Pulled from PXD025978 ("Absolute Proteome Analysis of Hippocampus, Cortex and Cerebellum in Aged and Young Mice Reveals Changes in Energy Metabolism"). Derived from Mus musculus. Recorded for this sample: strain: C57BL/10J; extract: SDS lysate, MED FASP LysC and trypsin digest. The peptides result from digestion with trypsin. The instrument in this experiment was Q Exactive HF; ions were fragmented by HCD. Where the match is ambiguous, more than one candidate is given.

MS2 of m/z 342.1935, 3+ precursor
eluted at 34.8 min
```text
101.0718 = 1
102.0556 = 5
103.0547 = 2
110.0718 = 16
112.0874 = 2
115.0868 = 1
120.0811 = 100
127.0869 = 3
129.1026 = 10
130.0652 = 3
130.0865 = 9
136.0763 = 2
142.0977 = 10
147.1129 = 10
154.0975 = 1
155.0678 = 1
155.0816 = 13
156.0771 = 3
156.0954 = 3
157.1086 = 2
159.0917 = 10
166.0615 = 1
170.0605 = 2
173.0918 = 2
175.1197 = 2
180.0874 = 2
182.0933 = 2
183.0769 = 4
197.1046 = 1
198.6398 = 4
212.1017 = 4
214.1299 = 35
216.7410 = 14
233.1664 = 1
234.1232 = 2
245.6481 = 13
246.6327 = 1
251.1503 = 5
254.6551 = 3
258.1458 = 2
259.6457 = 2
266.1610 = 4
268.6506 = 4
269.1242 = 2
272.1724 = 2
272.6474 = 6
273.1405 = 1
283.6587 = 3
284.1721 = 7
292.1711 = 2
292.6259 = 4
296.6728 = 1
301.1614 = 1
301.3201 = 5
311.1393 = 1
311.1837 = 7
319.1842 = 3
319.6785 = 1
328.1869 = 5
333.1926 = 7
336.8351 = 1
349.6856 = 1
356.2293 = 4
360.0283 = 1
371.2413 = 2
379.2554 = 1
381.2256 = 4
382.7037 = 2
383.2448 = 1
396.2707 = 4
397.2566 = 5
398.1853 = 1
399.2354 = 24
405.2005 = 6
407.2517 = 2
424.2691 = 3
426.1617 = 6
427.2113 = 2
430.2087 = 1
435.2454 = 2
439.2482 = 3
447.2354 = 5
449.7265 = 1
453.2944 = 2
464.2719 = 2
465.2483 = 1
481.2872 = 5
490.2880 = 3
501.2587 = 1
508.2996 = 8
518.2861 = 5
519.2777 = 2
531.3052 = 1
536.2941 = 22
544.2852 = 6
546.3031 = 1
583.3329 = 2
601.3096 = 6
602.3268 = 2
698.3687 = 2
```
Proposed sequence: RGPLGPNWK
ID confidence: firm
Mods: none; Mass error: -2.7 ppm; Explained intensity: 25%; Cleavages seen: 7 of 8; Order taken from the database: R1-G2
Peak annotations: {"112.0874": "immonium R-NH3", "129.1026": "y_1-H2O", "130.0865": "y_1-NH3", "147.1129": "y_1", "156.0954": "b_3++", "159.0917": "immonium W", "197.1046": "b_2-NH3", "214.1299": "b_2", "269.1242": "int(GPN)", "272.6474": "y_4++", "301.1614": "y_5++", "311.1837": "b_3", "333.1926": "y_2", "396.2707": "a_4", "398.1853": "int(PNW)", "424.2691": "b_4", "430.2087": "y_3-NH3", "447.2354": "y_3", "453.2944": "a_5", "481.2872": "b_5", "544.2852": "y_4", "601.3096": "y_5"}